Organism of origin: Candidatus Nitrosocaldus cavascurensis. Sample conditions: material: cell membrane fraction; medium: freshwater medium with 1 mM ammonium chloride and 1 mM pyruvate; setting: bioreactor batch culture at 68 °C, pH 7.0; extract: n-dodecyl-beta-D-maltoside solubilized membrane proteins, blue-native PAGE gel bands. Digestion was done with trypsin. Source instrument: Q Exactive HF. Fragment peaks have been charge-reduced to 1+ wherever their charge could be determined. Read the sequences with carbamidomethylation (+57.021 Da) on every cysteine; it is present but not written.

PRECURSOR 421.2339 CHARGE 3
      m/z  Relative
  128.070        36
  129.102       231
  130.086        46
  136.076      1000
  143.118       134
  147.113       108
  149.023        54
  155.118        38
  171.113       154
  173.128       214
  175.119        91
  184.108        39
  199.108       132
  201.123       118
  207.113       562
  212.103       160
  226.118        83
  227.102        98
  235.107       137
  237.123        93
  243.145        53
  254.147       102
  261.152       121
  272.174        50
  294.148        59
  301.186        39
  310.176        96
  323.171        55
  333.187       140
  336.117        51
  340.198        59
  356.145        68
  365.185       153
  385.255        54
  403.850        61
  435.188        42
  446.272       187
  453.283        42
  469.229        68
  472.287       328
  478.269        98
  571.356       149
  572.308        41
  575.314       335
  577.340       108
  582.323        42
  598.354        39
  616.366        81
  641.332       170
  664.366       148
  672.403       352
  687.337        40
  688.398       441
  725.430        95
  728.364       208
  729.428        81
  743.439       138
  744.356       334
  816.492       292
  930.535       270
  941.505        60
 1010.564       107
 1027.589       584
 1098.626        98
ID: YAPNKLELASR (99%)
Formula: C56H92N16O17
Monoisotopic mass: 1260.6826 Da
Precursor mass error: -2.2 ppm
Explained intensity: 48%
Bonds covered: 9 of 10
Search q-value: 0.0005
Protein's organism: Candidatus Nitrosocaldus
Neutral mass: 1260.680 Da
What each peak is: 175.12 is y1, 333.19 is y3, 446.27 is y4, 575.31 is y5, 688.40 is y6, 816.49 is y7, 930.54 is y8, 1027.59 is y9, 1098.63 is y10, 235.11 is b2, 1010.56 is y9-NH3, 207.11 is a2, 184.11 is internal-PN-CO, 212.10 is internal-PN, 243.15 is internal-NK, 340.20 is internal-PNK, 453.28 is internal-PNKL, 582.32 is internal-PNKLE, 136.08 is imm(Y)